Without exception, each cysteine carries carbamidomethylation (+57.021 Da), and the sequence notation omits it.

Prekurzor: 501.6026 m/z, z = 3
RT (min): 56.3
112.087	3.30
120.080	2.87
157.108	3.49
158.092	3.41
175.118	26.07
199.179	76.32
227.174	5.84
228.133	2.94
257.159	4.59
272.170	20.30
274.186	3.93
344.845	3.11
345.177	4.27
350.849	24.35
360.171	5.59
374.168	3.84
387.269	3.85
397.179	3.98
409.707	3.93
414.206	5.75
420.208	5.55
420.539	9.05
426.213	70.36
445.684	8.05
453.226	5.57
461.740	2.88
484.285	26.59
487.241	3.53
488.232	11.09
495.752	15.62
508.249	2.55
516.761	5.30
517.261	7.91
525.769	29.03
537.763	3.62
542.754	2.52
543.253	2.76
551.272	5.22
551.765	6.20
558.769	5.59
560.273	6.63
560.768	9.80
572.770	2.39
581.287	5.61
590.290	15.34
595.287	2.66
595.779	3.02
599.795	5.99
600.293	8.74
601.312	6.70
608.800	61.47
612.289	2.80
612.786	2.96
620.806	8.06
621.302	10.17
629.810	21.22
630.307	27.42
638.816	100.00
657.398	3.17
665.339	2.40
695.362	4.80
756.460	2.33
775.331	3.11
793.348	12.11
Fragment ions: no ion series assigned
Plausible peptides: unassigned
Measured neutral mass: 1501.786 Da

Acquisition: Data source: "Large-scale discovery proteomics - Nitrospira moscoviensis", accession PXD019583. Sample: Nitrospira moscoviensis. Recorded for this sample: run type: fraction series; strain: M-1; genome: NZ_CP011801.1; material: cells; medium: NOB mineral salts medium with nitrite; setting: membrane bioreactor, steady state; extract: soluble protein fraction, high pH reversed-phase fractionated; fraction: high pH fraction 6. Digested with trypsin. Instrument: Q Exactive.